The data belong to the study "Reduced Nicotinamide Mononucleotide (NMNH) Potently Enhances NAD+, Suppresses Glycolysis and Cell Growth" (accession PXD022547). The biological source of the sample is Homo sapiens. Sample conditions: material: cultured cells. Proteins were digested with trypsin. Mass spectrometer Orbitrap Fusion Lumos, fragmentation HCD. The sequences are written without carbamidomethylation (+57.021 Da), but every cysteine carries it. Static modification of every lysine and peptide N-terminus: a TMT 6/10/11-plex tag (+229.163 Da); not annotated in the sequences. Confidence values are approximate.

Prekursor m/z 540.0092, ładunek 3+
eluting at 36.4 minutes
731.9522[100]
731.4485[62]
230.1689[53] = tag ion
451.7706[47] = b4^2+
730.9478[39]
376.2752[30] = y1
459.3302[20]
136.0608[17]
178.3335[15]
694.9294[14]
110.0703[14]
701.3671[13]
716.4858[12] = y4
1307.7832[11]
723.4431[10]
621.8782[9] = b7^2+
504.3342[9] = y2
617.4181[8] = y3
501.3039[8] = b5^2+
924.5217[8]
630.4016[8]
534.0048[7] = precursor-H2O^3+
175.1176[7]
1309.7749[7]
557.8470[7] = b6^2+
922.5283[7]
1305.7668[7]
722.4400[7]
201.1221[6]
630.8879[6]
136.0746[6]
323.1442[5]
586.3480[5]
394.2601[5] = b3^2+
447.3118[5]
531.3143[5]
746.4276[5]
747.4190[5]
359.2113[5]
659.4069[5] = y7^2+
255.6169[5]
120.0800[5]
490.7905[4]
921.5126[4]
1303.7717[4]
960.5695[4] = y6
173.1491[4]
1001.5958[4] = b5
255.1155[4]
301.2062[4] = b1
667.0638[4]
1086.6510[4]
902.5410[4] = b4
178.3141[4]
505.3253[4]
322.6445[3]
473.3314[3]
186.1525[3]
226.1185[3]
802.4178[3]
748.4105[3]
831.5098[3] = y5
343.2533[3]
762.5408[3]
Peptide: AKEDVLQK
Estimated probability: 0.99
Modified residues: only the fixed ones | Mass error: -0.8 ppm | Matched intensity: 31% | Neutral mass: 1617.006 Da | Order taken from the database: none